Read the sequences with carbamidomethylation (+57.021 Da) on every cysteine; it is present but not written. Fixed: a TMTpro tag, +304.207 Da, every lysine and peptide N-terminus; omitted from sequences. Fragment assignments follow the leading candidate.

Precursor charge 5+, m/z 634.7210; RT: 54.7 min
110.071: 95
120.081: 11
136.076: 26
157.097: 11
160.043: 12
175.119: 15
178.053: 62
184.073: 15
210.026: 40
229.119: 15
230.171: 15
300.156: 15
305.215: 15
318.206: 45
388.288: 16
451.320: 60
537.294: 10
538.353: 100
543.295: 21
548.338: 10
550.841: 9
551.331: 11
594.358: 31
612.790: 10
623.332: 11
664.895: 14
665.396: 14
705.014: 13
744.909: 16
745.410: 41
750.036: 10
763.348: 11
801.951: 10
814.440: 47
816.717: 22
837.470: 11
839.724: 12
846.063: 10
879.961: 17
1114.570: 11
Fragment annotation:
imm H 110.071
imm Y 136.076
VG internal 157.097
EAV internal 300.156
tag ion 305.215
y3++ 318.206
y1+ 451.320
y2+ 538.353
b13+++ 543.295
b8++ 550.841
b9++ 594.358
b17+++ 705.014
y11-NH3++ 763.348
b13++ 814.440
b20+++ 816.717
y5+ 837.470
b14++ 879.961
y8+ 1114.570
Sequence: AVGRLEAVSHTSDMHCGYGDSPSK
Estimated probability: 90%
Molecular formula: C121[13C]14H215N35[15N]4O44S2
Monoisotopic mass: 3168.5578 Da
Error: +3.4 ppm
Intensity explained: 60%
Bonds covered: 11 of 23
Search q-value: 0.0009
Protein match: Adenylyl cyclase-associated protein 1 (Cap1, P40124)
Order not shown by the fragments: A1-V8, H10-D13, H15-C16, Y18-G19

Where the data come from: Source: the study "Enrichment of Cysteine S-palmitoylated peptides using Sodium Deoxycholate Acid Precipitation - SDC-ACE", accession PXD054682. Species in the dataset: Acyrthosiphon pisum and Mus musculus. Digestion of the proteins employed trypsin. Method used for fragmentation: HCD.